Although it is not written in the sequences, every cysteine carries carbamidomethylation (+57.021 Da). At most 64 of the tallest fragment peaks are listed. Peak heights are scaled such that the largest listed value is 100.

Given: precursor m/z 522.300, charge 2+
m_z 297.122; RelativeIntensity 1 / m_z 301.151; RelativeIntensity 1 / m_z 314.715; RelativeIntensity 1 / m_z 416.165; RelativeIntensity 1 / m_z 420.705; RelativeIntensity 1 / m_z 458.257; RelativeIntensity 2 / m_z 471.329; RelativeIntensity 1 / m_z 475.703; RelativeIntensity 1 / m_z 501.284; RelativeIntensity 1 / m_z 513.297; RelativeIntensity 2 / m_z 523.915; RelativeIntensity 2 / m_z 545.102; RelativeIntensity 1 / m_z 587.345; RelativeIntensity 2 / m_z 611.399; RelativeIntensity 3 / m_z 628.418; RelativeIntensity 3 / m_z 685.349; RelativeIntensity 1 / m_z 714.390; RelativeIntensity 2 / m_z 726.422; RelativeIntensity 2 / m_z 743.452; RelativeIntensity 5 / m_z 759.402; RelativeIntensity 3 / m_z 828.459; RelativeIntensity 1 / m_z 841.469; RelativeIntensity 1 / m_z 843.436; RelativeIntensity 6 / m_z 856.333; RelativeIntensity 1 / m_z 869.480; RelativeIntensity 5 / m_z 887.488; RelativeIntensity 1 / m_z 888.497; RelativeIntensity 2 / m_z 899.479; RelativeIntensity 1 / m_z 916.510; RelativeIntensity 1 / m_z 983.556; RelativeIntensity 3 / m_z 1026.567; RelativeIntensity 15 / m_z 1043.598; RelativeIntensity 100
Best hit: KGDDALLRR (highly likely, 90%)
Mods: none; Calculated mass: 1042.5883 Da; Intensity explained: 70%; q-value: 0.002; Taxon: Caulobacter vibrioides; Observed mass: 1042.585 Da; Residues the ladder does not order: G2-D3, A5-R8
Peak assignments:
m_z 297.122; RelativeIntensity 1; ion unassigned / m_z 301.151; RelativeIntensity 1; ion b3 / m_z 314.715; RelativeIntensity 1; ion y5++ / m_z 416.165; RelativeIntensity 1; ion unassigned / m_z 420.705; RelativeIntensity 1; ion unassigned / m_z 458.257; RelativeIntensity 2; ion y8++ / m_z 471.329; RelativeIntensity 1; ion unassigned / m_z 475.703; RelativeIntensity 1; ion unassigned / m_z 501.284; RelativeIntensity 1; ion unassigned / m_z 513.297; RelativeIntensity 2; ion p-H2O++ / m_z 523.915; RelativeIntensity 2; ion unassigned / m_z 545.102; RelativeIntensity 1; ion unassigned / m_z 587.345; RelativeIntensity 2; ion unassigned / m_z 611.399; RelativeIntensity 3; ion y5-NH3 / m_z 628.418; RelativeIntensity 3; ion y5 / m_z 685.349; RelativeIntensity 1; ion unassigned / m_z 714.390; RelativeIntensity 2; ion unassigned / m_z 726.422; RelativeIntensity 2; ion y6-NH3 / m_z 743.452; RelativeIntensity 5; ion y6 / m_z 759.402; RelativeIntensity 3; ion unassigned / m_z 828.459; RelativeIntensity 1; ion unassigned / m_z 841.469; RelativeIntensity 1; ion unassigned / m_z 843.436; RelativeIntensity 6; ion unassigned / m_z 856.333; RelativeIntensity 1; ion unassigned / m_z 869.480; RelativeIntensity 5; ion b8 / m_z 887.488; RelativeIntensity 1; ion unassigned / m_z 888.497; RelativeIntensity 2; ion unassigned / m_z 899.479; RelativeIntensity 1; ion unassigned / m_z 916.510; RelativeIntensity 1; ion unassigned / m_z 983.556; RelativeIntensity 3; ion unassigned / m_z 1026.567; RelativeIntensity 15; ion unassigned / m_z 1043.598; RelativeIntensity 100; ion p

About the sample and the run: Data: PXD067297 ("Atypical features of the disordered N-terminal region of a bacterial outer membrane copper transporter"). Organism of origin: Caulobacter vibrioides NA1000. Protease used: trypsin. The experiment used timsTOF Pro as its mass spectrometer.